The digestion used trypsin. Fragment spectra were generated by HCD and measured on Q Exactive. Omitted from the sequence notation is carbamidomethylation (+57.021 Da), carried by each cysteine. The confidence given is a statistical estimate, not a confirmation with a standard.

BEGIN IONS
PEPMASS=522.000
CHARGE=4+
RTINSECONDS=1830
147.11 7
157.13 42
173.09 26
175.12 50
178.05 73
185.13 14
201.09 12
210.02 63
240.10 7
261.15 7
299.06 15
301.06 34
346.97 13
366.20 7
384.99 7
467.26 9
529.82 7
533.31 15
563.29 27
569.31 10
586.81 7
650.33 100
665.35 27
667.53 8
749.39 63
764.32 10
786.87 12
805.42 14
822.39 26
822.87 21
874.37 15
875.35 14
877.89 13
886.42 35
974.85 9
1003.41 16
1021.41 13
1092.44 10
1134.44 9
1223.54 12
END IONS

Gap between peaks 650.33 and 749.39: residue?
Subtraction gives 99.06, which matches the residue mass of valine (V) (99.07).

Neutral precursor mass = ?
2083.971 Da; that is (m/z − 1.00728) times 4.

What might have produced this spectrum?
LAEQAERYDEMVESMKR - 0.99

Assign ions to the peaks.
{"a2": 157.13, "int. AE-CO": 173.09, "y1": 175.12, "b2": 185.13, "int. AE": 201.09, "y4²⁺": 261.15, "y6-H2O²⁺": 366.20, "y5": 650.33, "y6": 749.39, "y12²⁺": 786.87, "y13²⁺": 822.39, "y14-NH3²⁺": 877.89, "y14²⁺": 886.42}

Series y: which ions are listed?
y1, y4, y5, y6, y12, y13 and y14.